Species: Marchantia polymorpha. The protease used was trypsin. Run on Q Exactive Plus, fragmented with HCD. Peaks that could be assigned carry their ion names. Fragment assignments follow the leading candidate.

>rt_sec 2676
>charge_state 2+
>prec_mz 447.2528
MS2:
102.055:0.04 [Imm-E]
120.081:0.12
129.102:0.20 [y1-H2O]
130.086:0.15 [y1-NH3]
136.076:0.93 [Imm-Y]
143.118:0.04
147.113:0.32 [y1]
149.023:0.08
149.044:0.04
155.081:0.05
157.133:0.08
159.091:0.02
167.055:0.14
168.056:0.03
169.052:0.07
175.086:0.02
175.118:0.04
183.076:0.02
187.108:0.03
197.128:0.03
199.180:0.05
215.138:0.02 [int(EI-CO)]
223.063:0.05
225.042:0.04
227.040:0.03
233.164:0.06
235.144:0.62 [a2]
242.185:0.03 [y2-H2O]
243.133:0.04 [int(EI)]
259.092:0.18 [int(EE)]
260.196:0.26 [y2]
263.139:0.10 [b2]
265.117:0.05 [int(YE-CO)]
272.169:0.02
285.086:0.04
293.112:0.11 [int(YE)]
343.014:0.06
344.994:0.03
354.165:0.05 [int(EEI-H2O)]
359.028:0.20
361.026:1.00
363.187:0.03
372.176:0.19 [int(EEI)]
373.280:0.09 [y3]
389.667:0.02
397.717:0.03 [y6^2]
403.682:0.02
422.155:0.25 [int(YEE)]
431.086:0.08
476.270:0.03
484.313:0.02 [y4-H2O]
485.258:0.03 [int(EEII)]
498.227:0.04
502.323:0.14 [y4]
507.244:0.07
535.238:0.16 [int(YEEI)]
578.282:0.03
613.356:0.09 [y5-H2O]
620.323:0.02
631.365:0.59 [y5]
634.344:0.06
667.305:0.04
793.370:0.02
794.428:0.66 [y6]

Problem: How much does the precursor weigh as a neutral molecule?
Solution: 892.491 Da, found by subtracting 1.00728 from the m/z and multiplying the difference by 2.

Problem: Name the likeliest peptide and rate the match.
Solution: VYEEIIK (confidence 0.99)

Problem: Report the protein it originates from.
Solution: N-acyl-aliphatic-L-amino acid amidohydrolase (AXG93_2175s1240, A0A176W7E3), residues 503 to 509 (other genes whose proteins hold it: 1).